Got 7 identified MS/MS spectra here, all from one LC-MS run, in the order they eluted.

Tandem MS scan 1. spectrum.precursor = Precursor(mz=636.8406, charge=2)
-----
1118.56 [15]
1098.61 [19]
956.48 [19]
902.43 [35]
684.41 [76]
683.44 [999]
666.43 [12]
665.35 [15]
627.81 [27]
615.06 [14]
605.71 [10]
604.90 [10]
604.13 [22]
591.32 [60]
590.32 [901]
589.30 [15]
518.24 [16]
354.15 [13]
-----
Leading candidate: [+229.1629]-STGDPSQPVR
Confidence: very likely
Mods: a TMT 6/10/11-plex tag on the N-terminus
Explained intensity: 94%
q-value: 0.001
Peptide ends: one end was not made by the enzyme
Annotated peaks: 590.32 = b4 | 591.32 = b4+i | 627.81 = prec-H2O(2+) | 665.35 = y6-H2O | 683.44 = y6 | 684.41 = y6+i | 902.43 = b7 | 1098.61 = b9

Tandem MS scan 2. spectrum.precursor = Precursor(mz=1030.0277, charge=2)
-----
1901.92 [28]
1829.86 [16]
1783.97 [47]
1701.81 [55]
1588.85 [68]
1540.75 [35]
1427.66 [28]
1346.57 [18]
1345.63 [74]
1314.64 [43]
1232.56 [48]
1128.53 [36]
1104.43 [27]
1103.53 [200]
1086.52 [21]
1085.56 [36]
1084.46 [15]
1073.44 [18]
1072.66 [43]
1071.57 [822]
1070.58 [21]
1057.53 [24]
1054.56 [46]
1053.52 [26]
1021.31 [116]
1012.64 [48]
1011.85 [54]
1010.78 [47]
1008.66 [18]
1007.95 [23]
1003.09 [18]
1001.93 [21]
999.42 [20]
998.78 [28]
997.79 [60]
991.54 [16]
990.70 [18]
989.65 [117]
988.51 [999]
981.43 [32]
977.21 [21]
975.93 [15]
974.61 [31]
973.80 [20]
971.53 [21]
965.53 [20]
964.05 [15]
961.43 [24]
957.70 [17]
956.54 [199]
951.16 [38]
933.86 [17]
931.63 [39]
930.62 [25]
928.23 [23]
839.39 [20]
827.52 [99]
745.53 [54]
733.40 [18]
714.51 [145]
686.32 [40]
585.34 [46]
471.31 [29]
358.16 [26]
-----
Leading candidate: [+229.1629]-QINELEN[+0.9840]GGEILNETR
Confidence: near certain
Mods: a TMT 6/10/11-plex tag on the N-terminus and deamidation on N7
Explained intensity: 81%
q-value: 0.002
Annotated peaks: 358.16 = b1 | 471.31 = b2 | 585.34 = b3 | 686.32 = a4 | 714.51 = b4 | 745.53 = y6 | 827.52 = b5 | 931.63 = y8 | 956.54 = b6 | 957.70 = b6+i | 971.53 = y9-NH3 | 988.51 = y9 | 989.65 = y9+i | 1021.31 = prec-H2O(2+) | 1053.52 = b7-H2O | 1054.56 = b7-NH3 | 1071.57 = b7 | 1072.66 = b7+i | 1085.56 = y10-H2O | 1103.53 = y10 | 1104.43 = y10+i | 1128.53 = b8 | 1232.56 = y11 | 1314.64 = b10 | 1345.63 = y12 | 1346.57 = y12+i | 1427.66 = b11 | 1540.75 = b12 | 1588.85 = y14 | 1701.81 = y15 | 1783.97 = b14

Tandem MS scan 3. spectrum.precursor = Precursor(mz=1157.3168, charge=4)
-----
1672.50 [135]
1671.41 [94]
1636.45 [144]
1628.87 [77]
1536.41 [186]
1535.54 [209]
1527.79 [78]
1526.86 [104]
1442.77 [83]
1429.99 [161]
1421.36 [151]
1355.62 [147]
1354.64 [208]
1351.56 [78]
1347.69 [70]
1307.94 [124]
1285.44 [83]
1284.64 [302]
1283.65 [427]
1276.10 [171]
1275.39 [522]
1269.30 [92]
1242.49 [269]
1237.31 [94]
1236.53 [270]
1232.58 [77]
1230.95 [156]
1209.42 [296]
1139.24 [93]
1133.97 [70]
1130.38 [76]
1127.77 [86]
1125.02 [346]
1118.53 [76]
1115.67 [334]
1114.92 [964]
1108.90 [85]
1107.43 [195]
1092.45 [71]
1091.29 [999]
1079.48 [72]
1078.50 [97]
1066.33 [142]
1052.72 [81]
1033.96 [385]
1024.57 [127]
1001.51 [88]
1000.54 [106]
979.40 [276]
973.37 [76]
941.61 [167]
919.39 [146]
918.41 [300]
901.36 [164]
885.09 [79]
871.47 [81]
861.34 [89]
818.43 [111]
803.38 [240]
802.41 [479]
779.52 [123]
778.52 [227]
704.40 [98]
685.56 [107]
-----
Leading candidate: [+229.1629]-ETEDVDC[+57.0215]PGHGEPDVLK[+229.1629]DELQLYGDAPGEVVPSGESGLR at M+2
Confidence: near certain
Mods: a TMT 6/10/11-plex tag on the N-terminus, carbamidomethylation on C7 and a TMT 6/10/11-plex tag on K17
Explained intensity: 40%
Annotated peaks: 685.56 = b10(2+) | 704.40 = b4 | 778.52 = b12(2+) | 802.41 = y8 | 861.34 = b19(3+) | 901.36 = y9 or b6-NH3 | 918.41 = b6 | 919.39 = b6+i | 941.61 = b21(3+) | 979.40 = b22(3+) | 1000.54 = y10 | 1052.72 = b24(3+) | 1114.92 = b26(3+) | 1232.58 = b9 | 1283.65 = y13 | 1284.64 = y13+i | 1347.69 = b20(2+) | 1351.56 = b10-H2O | 1354.64 = y14 | 1355.62 = y14+i | 1535.54 = y27(2+) | 1671.41 = b26(2+)

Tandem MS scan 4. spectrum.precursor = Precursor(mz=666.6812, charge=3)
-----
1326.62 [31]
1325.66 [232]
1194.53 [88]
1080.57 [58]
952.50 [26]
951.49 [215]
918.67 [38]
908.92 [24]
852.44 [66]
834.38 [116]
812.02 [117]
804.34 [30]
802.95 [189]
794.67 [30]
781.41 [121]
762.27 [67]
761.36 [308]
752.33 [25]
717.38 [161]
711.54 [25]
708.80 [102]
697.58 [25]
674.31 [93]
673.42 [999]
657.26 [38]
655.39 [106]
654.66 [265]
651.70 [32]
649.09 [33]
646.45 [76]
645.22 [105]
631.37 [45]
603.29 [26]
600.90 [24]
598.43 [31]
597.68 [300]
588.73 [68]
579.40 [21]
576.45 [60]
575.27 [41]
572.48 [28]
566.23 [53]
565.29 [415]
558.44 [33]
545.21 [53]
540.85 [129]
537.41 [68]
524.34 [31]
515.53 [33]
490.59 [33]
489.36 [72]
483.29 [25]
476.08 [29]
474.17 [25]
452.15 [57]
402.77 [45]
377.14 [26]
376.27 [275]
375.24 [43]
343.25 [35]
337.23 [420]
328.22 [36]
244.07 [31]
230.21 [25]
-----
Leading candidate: [+229.1629]-AC[+47.9847]LDTAVENMPSLK[+229.1629]
Confidence: very likely
Mods: a TMT 6/10/11-plex tag on the N-terminus, trioxidation on C2 and a TMT 6/10/11-plex tag on K14
Explained intensity: 73%
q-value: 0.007
Annotated peaks: 337.23 = y4(2+) | 376.27 = y1 | 377.14 = y1+i | 402.77 = y5(2+) | 452.15 = b2 | 489.36 = y2 | 524.34 = y7(2+) | 540.85 = b8(2+) | 558.44 = y3-H2O | 565.29 = b3 | 566.23 = b3+i | 576.45 = y3 | 588.73 = b9-H2O(2+) | 597.68 = b9(2+) | 655.39 = y4-H2O | 673.42 = y4 | 674.31 = y4+i | 708.80 = y11-NH3(2+) or y11-H2O(2+) | 717.38 = y11(2+) | 781.41 = b5 | 802.95 = b13-H2O(2+) | 812.02 = b13(2+) | 834.38 = b6-H2O | 852.44 = b6 | 918.67 = y6 | 951.49 = b7 | 952.50 = b7+i | 1080.57 = b8 | 1194.53 = b9 | 1325.66 = b10 | 1326.62 = b10+i

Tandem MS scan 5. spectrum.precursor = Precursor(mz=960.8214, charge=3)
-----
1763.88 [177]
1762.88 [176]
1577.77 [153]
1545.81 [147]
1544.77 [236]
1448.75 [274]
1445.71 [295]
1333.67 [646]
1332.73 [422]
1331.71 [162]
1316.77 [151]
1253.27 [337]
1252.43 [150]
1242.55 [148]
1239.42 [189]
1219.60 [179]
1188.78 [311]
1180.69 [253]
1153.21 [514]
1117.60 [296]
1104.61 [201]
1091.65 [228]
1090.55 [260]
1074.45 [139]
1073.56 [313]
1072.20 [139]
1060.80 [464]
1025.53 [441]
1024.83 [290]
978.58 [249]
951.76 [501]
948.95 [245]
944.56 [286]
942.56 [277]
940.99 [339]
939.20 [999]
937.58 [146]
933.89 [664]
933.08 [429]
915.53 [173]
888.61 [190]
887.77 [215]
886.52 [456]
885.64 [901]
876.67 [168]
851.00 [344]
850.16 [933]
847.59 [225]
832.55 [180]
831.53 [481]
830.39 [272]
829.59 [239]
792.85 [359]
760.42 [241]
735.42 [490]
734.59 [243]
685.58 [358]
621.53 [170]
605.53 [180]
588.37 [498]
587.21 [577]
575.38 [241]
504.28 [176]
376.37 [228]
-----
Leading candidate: [+229.1629]-ILQEYVEHQ[+0.9840]VDDAMM[+15.9949]ANAAQK[+229.1629] at M+1
Confidence: very likely
Mods: a TMT 6/10/11-plex tag on the N-terminus, deamidation on Q9, oxidation on M15 and a TMT 6/10/11-plex tag on K21
Explained intensity: 35%
Annotated peaks: 376.37 = y1 | 504.28 = y2 | 575.38 = y3 | 621.53 = b8(2+) | 735.42 = b10(2+) | 760.42 = y5 | 792.85 = b11(2+) | 831.53 = y6 | 832.55 = y6+i | 850.16 = b12(2+) | 876.67 = b5 | 942.56 = b14-H2O(2+) | 951.76 = b14(2+) | 978.58 = y7 | 1024.83 = b15(2+) | 1060.80 = b16(2+) | 1104.61 = b7 | 1117.60 = b17(2+) | 1153.21 = b18(2+) | 1180.69 = y9 | 1188.78 = b19(2+) | 1252.43 = b20(2+)

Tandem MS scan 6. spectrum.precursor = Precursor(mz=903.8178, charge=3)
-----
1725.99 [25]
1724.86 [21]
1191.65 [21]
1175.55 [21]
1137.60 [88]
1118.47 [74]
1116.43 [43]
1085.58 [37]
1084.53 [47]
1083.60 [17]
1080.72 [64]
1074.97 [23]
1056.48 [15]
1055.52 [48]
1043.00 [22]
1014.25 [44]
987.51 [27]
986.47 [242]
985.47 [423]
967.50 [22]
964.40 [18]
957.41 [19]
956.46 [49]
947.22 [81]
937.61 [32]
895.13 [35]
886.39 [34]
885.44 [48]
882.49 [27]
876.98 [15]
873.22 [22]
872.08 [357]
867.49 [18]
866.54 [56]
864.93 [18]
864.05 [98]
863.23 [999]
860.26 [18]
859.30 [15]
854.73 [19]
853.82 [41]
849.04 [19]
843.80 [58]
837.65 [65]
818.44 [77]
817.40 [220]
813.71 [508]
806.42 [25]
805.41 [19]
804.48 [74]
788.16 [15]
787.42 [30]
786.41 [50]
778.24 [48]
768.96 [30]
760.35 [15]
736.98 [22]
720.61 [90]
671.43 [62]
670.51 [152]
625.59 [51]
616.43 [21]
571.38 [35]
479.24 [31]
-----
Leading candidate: [+229.1629]-ELVVPVAGSC[+57.0215]VVDAVPAPGPSPSLY
Confidence: very likely
Mods: a TMT 6/10/11-plex tag on the N-terminus and carbamidomethylation on C10
Explained intensity: 67%
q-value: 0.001
Peptide ends: one end was not made by the enzyme
Annotated peaks: 479.24 = y4 | 571.38 = b3 | 670.51 = b4 | 671.43 = b4+i | 720.61 = b12(2+) | 768.96 = b13-H2O(2+) | 804.48 = b14-H2O(2+) | 813.71 = b14(2+) | 817.40 = y8 | 818.44 = y8+i | 863.23 = b15(2+) | 866.54 = b6 | 867.49 = b6+i | 937.61 = b7 | 947.22 = b17(2+) | 967.50 = y10-H2O | 985.47 = y10 | 986.47 = y10+i | 1084.53 = y11 | 1085.58 = y11+i | 1137.60 = y12-H2O | 1724.86 = b15 | 1725.99 = b15+i

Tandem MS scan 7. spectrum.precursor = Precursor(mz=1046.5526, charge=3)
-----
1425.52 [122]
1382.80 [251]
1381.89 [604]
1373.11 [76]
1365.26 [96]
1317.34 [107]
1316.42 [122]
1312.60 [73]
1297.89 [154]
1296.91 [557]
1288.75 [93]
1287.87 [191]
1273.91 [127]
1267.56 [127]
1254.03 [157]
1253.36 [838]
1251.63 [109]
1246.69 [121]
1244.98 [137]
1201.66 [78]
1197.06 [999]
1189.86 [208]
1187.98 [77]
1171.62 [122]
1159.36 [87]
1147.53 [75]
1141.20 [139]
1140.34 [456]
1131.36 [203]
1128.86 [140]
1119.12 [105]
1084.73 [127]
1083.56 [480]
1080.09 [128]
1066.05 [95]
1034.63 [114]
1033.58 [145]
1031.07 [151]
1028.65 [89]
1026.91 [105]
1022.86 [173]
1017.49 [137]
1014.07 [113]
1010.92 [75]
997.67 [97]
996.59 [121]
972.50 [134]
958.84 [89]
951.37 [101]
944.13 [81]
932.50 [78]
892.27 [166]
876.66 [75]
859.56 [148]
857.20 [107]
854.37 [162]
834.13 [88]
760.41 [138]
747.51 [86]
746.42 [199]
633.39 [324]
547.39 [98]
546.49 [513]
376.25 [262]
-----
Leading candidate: [+229.1629]-GTQLMN[+0.9840]GTSMSSPNAC[+57.0215]GGIALILSGLK[+229.1629]
Confidence: very likely
Mods: a TMT 6/10/11-plex tag on the N-terminus, deamidation on N6, carbamidomethylation on C16 and a TMT 6/10/11-plex tag on K27
Explained intensity: 57%
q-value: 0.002
Annotated peaks: 376.25 = y1 | 546.49 = y3 | 547.39 = y3+i | 633.39 = y4 | 746.42 = y5 | 747.51 = y5+i | 760.41 = b5 | 854.37 = b15(2+) | 857.20 = y15(2+) | 859.56 = y6 | 932.50 = b7 | 944.13 = y17(2+) | 1033.58 = b8 | 1034.63 = b8+i | 1083.56 = b20(2+) | 1140.34 = b21(2+) | 1189.86 = y22(2+) | 1197.06 = b22(2+) | 1251.63 = b10 | 1253.36 = b23(2+) | 1296.91 = b24(2+) | 1381.89 = b26(2+)

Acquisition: Derived from Homo sapiens. Sample details: fraction: 5. Peptides were produced with trypsin as the protease. Tandem mass spectra were obtained on Orbitrap Fusion Lumos by means of CID fragmentation. Fragment masses are of low resolution, good to about 0.5 m/z.